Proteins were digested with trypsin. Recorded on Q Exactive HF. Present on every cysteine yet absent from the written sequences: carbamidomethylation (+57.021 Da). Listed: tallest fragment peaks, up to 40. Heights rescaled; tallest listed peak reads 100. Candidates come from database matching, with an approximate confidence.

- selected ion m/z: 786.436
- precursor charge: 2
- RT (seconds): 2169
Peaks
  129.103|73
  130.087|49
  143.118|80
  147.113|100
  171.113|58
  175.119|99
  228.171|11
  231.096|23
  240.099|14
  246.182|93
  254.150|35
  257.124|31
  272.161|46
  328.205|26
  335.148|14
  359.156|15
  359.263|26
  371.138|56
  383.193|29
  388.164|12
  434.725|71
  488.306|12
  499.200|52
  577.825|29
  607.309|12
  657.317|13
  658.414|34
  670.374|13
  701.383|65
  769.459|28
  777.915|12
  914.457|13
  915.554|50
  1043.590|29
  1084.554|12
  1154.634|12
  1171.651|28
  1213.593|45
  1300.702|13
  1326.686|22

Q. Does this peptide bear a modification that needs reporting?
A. No.

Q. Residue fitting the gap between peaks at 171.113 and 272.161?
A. The step is 101.048; threonine (T) has residue mass 101.048 and matches it.

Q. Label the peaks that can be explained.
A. y1 at 147.113, y2 at 246.182, y3 at 359.263, y4 at 488.306, y6 at 658.414, y8 at 915.554, y9 at 1043.590, y10 at 1171.651, y11 at 1300.702, y12++ at 701.383, b2 at 171.113, b3 at 272.161, b6 at 657.317, b8 at 914.457, b10 at 1084.554, b11 at 1213.593, b11++ at 607.309, b12 at 1326.686, y1-H2O at 129.103, y1-NH3 at 130.087, y2-H2O at 228.171, y7-H2O at 769.459, y10-NH3 at 1154.634, y10-NH3++ at 577.825, b3-H2O at 254.150, b4-H2O at 383.193, a2 at 143.118, precursor-NH3++ at 777.915, internal TE at 231.096, internal QQ at 257.124, internal TEQ at 359.156

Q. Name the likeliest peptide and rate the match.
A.
* GITEQQKEGLEIVK (confident, 99%)

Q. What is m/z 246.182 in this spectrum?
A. The annotation at m/z 246.182 is y2, which stands for the last 2 residues (VK), charge 1+.

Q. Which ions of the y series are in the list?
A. y1, y2, y3, y4, y6, y8, y9, y10, y11 and y12.

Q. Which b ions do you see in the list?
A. b2, b3, b6, b8, b10, b11 and b12.